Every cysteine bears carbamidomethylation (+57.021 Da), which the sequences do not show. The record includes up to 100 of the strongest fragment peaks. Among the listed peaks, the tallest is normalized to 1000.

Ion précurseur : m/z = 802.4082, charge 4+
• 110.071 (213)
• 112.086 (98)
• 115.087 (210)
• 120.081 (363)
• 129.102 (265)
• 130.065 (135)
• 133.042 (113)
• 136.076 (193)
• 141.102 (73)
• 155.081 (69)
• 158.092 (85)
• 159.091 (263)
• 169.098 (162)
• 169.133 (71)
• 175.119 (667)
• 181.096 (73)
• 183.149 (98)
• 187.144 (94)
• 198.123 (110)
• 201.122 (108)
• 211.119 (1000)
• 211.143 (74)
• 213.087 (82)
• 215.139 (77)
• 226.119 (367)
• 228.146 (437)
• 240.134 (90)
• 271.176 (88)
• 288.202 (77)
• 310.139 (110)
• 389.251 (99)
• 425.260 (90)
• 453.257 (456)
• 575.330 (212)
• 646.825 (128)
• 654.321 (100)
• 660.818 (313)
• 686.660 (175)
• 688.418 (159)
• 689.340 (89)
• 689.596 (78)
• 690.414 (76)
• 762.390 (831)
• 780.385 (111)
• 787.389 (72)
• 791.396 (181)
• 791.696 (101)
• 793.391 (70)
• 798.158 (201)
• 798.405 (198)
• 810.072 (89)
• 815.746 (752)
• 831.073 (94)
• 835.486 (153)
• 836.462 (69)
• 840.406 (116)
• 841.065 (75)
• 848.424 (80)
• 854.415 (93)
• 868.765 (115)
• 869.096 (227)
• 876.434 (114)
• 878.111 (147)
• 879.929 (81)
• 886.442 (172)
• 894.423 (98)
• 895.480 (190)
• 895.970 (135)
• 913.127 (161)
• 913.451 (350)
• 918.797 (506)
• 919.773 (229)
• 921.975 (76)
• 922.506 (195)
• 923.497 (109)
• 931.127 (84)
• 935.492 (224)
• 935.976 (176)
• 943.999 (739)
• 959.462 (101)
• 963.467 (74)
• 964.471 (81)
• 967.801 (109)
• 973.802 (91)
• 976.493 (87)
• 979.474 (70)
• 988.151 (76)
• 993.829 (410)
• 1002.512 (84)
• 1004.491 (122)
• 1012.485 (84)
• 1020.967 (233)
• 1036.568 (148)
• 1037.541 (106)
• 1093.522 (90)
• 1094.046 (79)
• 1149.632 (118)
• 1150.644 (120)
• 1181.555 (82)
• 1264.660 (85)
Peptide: ARPQPPDGGQCRPPGSQRDLNSFLWTIR [0.99]
Calculated mass: 3205.5952 Da
Precursor error: +2.7 ppm
Bond coverage: 18 of 27
Precursor neutral mass: 3205.604 Da
Fragment assignments: 175.119 = y1; 288.202 = y2; 389.251 = y3; 575.330 = y4; 688.418 = y5; 835.486 = y6; 922.506 = y7; 1036.568 = y8; 1149.632 = y9; 1264.660 = y10; 895.480 = y15²⁺; 943.999 = y16²⁺; 815.746 = y21³⁺; 886.442 = y23³⁺; 918.797 = y24³⁺; 993.829 = y26³⁺; 228.146 = b2; 453.257 = b4; 762.390 = b7; 876.434 = b9; 1004.491 = b10; 660.818 = b12²⁺; 686.660 = b19³⁺; 840.406 = b23³⁺; 878.111 = b24³⁺; 973.802 = b26³⁺; 158.092 = y1-NH3; 271.176 = y2-NH3; 935.492 = y16-NH3²⁺; 211.119 = b2-NH3; 963.467 = b18-NH3²⁺; 1020.967 = b19-NH3²⁺; 425.260 = a4; 976.493 = a10; 798.158 = precursor-NH3⁴⁺; 155.081 = int PG; 187.144 = int TI-CO; 198.123 = int PQ-CO; 213.087 = int PD; 215.139 = int TI; 226.119 = int PQ; 310.139 = int PPD; 112.086 = immonium R-NH3; 120.081 = immonium F; 133.042 = immonium C(cam); 159.091 = immonium W; 798.405 = precursor-NH3⁴⁺ 13C; 1150.644 = y9 13C

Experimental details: Sample conditions: run type: standard. Acquired with HCD fragmentation. Source: synthetic peptides.